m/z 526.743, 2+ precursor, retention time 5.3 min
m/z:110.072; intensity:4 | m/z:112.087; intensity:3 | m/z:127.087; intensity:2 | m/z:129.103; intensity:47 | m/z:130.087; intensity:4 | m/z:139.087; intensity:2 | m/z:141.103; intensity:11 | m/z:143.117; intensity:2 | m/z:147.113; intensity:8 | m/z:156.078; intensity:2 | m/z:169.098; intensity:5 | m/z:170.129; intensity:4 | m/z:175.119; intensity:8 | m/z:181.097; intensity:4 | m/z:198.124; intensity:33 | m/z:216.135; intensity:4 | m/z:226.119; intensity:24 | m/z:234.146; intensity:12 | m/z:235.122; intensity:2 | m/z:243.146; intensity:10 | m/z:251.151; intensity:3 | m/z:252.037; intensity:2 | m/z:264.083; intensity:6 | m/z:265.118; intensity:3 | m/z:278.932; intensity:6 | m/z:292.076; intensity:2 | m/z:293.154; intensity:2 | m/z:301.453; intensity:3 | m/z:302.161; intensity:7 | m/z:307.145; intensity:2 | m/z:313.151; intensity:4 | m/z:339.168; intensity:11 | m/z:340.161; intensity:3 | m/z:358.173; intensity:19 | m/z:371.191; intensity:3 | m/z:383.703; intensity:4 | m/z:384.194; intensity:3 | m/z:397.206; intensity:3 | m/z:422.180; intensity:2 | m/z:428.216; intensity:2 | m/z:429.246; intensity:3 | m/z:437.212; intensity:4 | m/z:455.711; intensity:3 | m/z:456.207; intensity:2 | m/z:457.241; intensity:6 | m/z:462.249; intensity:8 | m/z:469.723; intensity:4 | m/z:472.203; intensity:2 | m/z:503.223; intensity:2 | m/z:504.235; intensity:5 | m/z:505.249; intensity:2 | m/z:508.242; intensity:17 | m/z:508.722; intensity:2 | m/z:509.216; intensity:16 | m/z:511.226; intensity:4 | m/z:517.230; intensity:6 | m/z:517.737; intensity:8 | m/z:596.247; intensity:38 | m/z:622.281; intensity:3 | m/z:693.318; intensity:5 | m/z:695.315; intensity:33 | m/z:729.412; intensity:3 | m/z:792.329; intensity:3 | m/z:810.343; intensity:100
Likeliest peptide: (cam)-GKDVSSSC(cam)R
Probability: 65%
Lower-ranked matches: GK(cam)DVSSSC(cam)R (20%)
These differ only in where the modification sits.
Protein: Venom phosphodiesterase CdcPDE (LOC100536156, A0AC58HZM9) | Observed mass: 1051.471 Da
Ion assignments (first sequence):
m/z:110.072; intensity:4; assignment:n/a | m/z:112.087; intensity:3; assignment:imm(R-NH3) | m/z:127.087; intensity:2; assignment:n/a | m/z:129.103; intensity:47; assignment:n/a | m/z:130.087; intensity:4; assignment:n/a | m/z:139.087; intensity:2; assignment:n/a | m/z:141.103; intensity:11; assignment:n/a | m/z:143.117; intensity:2; assignment:n/a | m/z:147.113; intensity:8; assignment:n/a | m/z:156.078; intensity:2; assignment:n/a | m/z:169.098; intensity:5; assignment:n/a | m/z:170.129; intensity:4; assignment:n/a | m/z:175.119; intensity:8; assignment:y1 | m/z:181.097; intensity:4; assignment:n/a | m/z:198.124; intensity:33; assignment:n/a | m/z:216.135; intensity:4; assignment:n/a | m/z:226.119; intensity:24; assignment:b2-NH3 | m/z:234.146; intensity:12; assignment:n/a | m/z:235.122; intensity:2; assignment:n/a | m/z:243.146; intensity:10; assignment:b2 | m/z:251.151; intensity:3; assignment:n/a | m/z:252.037; intensity:2; assignment:n/a | m/z:264.083; intensity:6; assignment:n/a | m/z:265.118; intensity:3; assignment:n/a | m/z:278.932; intensity:6; assignment:n/a | m/z:292.076; intensity:2; assignment:n/a | m/z:293.154; intensity:2; assignment:n/a | m/z:301.453; intensity:3; assignment:n/a | m/z:302.161; intensity:7; assignment:n/a | m/z:307.145; intensity:2; assignment:n/a | m/z:313.151; intensity:4; assignment:n/a | m/z:339.168; intensity:11; assignment:n/a | m/z:340.161; intensity:3; assignment:b3-H2O | m/z:358.173; intensity:19; assignment:b3 | m/z:371.191; intensity:3; assignment:n/a | m/z:383.703; intensity:4; assignment:n/a | m/z:384.194; intensity:3; assignment:n/a | m/z:397.206; intensity:3; assignment:n/a | m/z:422.180; intensity:2; assignment:y3 | m/z:428.216; intensity:2; assignment:n/a | m/z:429.246; intensity:3; assignment:a4 | m/z:437.212; intensity:4; assignment:n/a | m/z:455.711; intensity:3; assignment:n/a | m/z:456.207; intensity:2; assignment:n/a | m/z:457.241; intensity:6; assignment:b4 | m/z:462.249; intensity:8; assignment:n/a | m/z:469.723; intensity:4; assignment:y8++ | m/z:472.203; intensity:2; assignment:n/a | m/z:503.223; intensity:2; assignment:n/a | m/z:504.235; intensity:5; assignment:n/a | m/z:505.249; intensity:2; assignment:n/a | m/z:508.242; intensity:17; assignment:n/a | m/z:508.722; intensity:2; assignment:n/a | m/z:509.216; intensity:16; assignment:y4 | m/z:511.226; intensity:4; assignment:n/a | m/z:517.230; intensity:6; assignment:n/a | m/z:517.737; intensity:8; assignment:p-H2O++ | m/z:596.247; intensity:38; assignment:y5 | m/z:622.281; intensity:3; assignment:n/a | m/z:693.318; intensity:5; assignment:n/a | m/z:695.315; intensity:33; assignment:y6 | m/z:729.412; intensity:3; assignment:n/a | m/z:792.329; intensity:3; assignment:y7-H2O | m/z:810.343; intensity:100; assignment:y7

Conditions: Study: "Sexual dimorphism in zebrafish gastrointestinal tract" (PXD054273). Sample organism: Danio rerio. The sample: material: gastrointestinal tract. The protease here was trypsin. Setup: Q Exactive HF, HCD.